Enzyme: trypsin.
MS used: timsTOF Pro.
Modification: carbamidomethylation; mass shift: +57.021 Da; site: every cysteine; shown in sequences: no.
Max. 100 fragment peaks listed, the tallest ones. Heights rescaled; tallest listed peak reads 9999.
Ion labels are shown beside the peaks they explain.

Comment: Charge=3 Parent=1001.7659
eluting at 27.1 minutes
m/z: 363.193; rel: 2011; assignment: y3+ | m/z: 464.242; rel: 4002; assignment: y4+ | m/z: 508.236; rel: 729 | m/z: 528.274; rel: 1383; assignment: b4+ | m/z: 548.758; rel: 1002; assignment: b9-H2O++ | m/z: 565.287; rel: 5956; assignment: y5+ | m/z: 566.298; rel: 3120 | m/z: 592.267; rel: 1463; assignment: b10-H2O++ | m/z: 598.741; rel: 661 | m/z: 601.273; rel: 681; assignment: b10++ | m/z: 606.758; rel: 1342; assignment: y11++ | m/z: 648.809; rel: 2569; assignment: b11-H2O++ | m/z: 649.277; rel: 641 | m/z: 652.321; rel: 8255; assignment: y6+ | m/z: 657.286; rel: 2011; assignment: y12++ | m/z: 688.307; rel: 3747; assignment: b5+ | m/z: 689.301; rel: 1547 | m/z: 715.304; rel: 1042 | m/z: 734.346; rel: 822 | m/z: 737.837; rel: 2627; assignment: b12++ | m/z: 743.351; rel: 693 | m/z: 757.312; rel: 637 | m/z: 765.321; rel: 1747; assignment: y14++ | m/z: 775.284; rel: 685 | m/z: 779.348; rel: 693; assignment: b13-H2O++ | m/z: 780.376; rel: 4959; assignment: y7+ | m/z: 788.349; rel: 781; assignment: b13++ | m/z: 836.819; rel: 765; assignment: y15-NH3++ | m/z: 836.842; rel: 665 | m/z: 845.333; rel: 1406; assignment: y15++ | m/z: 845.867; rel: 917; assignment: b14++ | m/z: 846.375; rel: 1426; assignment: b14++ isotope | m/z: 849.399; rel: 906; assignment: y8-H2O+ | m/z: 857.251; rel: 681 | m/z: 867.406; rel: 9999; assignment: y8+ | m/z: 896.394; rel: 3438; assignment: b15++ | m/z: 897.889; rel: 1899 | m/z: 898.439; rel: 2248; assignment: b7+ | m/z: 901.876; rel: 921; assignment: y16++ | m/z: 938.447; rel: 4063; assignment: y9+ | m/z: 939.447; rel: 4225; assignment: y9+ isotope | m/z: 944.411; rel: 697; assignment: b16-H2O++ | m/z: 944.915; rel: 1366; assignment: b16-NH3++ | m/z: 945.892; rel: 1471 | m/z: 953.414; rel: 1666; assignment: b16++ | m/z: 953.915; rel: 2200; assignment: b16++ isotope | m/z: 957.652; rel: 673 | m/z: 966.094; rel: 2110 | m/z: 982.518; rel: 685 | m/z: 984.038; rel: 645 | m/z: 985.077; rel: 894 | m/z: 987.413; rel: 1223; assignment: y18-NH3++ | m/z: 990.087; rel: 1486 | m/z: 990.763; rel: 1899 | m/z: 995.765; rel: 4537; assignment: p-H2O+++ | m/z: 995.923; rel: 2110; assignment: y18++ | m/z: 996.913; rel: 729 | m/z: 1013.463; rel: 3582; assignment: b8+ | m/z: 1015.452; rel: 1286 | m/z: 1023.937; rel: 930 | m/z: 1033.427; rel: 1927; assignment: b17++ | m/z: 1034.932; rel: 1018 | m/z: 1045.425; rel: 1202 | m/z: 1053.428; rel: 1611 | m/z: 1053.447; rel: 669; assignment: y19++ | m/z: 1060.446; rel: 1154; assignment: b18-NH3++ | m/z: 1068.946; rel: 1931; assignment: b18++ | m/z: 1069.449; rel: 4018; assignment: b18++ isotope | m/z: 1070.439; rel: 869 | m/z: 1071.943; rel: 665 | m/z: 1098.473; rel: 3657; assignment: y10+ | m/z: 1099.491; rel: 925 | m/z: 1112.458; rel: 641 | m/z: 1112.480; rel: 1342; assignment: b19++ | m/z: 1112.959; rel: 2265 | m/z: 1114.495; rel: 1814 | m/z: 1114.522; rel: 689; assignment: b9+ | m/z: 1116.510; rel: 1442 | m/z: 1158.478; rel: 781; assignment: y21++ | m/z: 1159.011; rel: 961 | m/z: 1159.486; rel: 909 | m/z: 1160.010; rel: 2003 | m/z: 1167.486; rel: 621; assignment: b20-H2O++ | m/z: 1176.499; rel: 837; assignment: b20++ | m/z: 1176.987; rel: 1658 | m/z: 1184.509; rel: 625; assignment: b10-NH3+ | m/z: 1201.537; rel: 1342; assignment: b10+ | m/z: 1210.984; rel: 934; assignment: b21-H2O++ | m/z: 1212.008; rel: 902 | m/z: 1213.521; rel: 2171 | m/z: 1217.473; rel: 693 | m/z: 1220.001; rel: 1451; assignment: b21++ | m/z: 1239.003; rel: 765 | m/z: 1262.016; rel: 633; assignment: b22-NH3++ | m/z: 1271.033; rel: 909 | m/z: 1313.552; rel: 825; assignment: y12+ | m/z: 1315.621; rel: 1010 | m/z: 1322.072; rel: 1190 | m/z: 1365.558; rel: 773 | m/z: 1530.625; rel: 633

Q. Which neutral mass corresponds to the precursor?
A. Neutral mass: 3002.276 Da; formula: (m/z − 1.00728) × 3.

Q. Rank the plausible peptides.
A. LREECPLDTSLCTDTNCASQSTTSTR
Assignment confidence: confident, 99%

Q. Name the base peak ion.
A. m/z 867.406 is labelled y8+, which refers to the last 8 residues (SQSTTSTR), charge 1+.

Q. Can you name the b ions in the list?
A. b4, b5, b7, b8, b9, b10, b12, b13, b14, b15, b16, b17, b18, b19, b20 and b21.

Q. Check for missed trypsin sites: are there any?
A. No cut occurred after R2, so the count is 1.

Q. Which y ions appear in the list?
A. y3, y4, y5, y6, y7, y8, y9, y10, y11, y12, y14, y15, y16, y18, y19 and y21.